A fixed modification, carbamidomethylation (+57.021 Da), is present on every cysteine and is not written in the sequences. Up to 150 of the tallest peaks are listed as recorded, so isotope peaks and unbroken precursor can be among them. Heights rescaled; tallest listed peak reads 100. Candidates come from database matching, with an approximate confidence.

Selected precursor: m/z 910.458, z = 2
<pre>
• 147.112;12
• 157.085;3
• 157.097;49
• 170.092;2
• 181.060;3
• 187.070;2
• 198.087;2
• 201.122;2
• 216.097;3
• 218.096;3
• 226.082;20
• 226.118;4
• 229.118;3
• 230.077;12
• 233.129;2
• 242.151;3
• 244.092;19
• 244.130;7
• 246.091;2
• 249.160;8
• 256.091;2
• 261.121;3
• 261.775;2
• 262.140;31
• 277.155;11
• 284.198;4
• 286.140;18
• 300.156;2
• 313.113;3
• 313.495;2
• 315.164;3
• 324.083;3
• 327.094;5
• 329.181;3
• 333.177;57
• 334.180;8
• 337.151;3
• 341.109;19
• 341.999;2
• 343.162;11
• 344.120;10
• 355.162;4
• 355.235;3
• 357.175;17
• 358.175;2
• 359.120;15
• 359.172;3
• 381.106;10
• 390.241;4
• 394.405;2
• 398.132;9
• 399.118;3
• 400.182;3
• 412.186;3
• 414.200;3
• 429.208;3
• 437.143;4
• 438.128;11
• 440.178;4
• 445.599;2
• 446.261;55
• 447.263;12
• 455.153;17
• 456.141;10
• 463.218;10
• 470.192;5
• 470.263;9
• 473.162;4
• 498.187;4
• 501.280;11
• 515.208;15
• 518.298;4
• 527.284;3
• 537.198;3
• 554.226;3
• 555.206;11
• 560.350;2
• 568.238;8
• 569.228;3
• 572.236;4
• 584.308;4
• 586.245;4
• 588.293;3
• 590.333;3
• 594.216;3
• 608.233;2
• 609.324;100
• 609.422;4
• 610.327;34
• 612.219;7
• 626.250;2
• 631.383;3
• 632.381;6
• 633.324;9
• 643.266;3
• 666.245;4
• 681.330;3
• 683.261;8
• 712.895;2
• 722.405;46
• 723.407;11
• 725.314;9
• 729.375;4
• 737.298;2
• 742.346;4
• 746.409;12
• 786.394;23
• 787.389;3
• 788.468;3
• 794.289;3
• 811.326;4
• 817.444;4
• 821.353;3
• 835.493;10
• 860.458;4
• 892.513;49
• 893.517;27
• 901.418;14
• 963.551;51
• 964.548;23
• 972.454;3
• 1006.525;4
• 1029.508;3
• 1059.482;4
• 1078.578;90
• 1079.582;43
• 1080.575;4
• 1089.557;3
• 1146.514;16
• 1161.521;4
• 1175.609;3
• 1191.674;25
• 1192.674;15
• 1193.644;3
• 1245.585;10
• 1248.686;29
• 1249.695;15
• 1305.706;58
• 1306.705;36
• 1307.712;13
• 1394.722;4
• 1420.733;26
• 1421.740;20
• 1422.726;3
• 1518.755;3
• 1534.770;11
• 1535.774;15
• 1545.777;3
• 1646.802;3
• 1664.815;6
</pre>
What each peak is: 147.112 y1, 262.140 y2, 333.177 y3, 446.261 y4, 609.324 y5, 722.405 y6, 835.493 y7, 892.513 y8, 963.551 y9, 1078.578 y10, 1248.686 y12, 1305.706 y13, 1420.733 y14, 1534.770 y15, 157.097 b2, 286.140 b3, 400.182 b4, 515.208 b5, 572.236 b6, 244.130 y2-H2O, 315.164 y3-H2O, 1646.802 y16-NH3, 498.187 b5-NH3, 554.226 b6-H2O, 555.206 b6-NH3, 725.314 b8-NH3, 187.070 int. DA, 201.122 int. VE-CO, 216.097 int. EN-CO, 226.082 int. EN-H2O, 229.118 int. VE, 230.077 int. ND, 242.151 int. AGL, 244.092 int. EN, 249.160 int. IY-CO, 277.155 int. IY, 284.198 int. GLI, 300.156 int. LDA, 341.109 int. END-H2O, 343.162 int. VEN, 344.120 int. NDGG, 355.235 int. AGLI, 357.175 int. GLDA, 359.120 int. END, 390.241 int. LIY, 447.263 int. GLIY, 463.218 int. YLAD, 334.180 y3 iso1, 358.175 int. GLDA iso1, 610.327 y5 iso1, 723.407 y6 iso1, 893.517 y8 iso1, 964.548 y9 iso1, 1079.582 y10 iso1, 1249.695 y12 iso1, 1306.705 y13 iso1, 1307.712 y13 iso2, 1421.740 y14 iso1, 1535.774 y15 iso1
Proposed sequence: GVENDGGLDAGLIYLADK, probability 99%
Mods: none; Chemical formula: C79H126N20O29; Calculated mass: 1818.9000 Da; Intensity explained: 72%; Cleavages seen: 15 of 17; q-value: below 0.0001; Protein's organism: Bdellovibrio bacteriovorus; Order taken from the database: G1-V2, G7-L8

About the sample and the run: Recorded for this sample: organism: Bdellovibrio bacteriovorus; material: cells; extract: whole cell extract; method: Q Exactive, HCD, 120 min gradient. Enzyme: trypsin. Fragmentation by HCD.